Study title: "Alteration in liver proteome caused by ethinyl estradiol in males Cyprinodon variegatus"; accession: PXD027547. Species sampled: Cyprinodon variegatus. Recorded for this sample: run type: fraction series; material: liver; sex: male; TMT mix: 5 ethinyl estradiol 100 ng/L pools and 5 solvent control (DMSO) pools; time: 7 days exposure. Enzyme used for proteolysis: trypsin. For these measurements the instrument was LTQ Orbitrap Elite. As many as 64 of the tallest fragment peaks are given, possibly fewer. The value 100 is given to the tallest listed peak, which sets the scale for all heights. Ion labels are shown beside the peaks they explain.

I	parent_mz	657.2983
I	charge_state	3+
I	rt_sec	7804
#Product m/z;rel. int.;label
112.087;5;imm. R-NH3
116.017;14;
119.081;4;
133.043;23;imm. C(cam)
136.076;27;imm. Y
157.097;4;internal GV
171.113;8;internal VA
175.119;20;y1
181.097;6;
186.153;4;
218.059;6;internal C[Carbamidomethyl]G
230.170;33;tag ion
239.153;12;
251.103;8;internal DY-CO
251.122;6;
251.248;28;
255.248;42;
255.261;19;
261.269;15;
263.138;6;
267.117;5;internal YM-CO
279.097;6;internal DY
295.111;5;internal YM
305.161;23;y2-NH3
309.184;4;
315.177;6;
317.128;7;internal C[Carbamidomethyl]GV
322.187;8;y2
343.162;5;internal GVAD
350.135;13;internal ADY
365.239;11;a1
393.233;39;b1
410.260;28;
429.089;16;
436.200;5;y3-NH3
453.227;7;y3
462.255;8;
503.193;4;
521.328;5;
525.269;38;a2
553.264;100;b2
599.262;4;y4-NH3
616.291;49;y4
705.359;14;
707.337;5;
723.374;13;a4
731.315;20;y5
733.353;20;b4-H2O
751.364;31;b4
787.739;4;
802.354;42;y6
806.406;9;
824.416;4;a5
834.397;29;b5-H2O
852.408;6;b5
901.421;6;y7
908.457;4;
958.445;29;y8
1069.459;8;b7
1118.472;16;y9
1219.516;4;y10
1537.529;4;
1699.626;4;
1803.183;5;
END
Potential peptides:
1) [TMT6plex]-YC[Carbamidomethyl]PTTC[Carbamidomethyl]GVADYMFR (99%)
Modified residues: a TMT 6/10/11-plex tag on the N-terminus, carbamidomethylation on C2 and carbamidomethylation on C6 | Calculated mass: 1968.8735 Da | Share of listed intensity explained: 71% | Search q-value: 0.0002 | Measured neutral mass: 1968.873 Da